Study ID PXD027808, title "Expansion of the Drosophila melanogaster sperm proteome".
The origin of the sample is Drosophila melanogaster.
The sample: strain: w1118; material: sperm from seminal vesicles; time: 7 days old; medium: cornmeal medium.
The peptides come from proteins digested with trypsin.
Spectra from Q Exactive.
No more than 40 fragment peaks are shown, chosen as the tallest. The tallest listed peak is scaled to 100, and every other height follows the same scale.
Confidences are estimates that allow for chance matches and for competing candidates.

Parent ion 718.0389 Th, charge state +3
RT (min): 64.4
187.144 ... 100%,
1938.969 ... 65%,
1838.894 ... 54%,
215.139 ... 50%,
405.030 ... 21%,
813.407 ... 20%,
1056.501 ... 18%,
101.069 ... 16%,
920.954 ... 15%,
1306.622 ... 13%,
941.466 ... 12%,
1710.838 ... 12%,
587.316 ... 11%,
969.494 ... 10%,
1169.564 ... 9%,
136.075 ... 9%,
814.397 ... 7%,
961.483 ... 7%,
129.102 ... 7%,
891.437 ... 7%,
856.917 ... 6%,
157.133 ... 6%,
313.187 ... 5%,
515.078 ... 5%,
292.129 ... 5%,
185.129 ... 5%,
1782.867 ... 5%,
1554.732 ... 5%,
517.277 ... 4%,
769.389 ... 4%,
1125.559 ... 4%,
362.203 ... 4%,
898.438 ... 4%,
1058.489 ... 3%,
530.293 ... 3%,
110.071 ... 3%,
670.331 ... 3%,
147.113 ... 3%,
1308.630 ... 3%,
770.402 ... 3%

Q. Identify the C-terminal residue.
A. That is lysine (K).

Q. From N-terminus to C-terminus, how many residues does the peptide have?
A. 22 residues.

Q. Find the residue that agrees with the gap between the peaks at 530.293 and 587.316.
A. Subtraction gives 57.023, which matches the residue mass of glycine (G) (57.021).

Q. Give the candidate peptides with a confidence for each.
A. TLVGAYQLHLN[Deamidated]GAPEGPAGTGK, firm, 99%

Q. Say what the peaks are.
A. 147.113 is y1, 362.203 is y4, 530.293 is y6, 587.316 is y7, 813.407 is y9, 941.466 is y11, 1056.501 is y12, 1169.564 is y13, 1306.622 is y14, 1710.838 is y17, 891.437 is y18^2+, 1838.894 is y19, 969.494 is y20^2+, 215.139 is b2, 129.102 is y1-H2O, 187.144 is a2, 292.129 is internal-YQ, 101.069 is imm Q, 110.071 is imm H, 136.075 is imm Y

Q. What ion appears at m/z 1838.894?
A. That's y19 at m/z 1838.894, in other words the last 19 residues (GAYQLHLNGAPEGPAGTGK), charge 1+.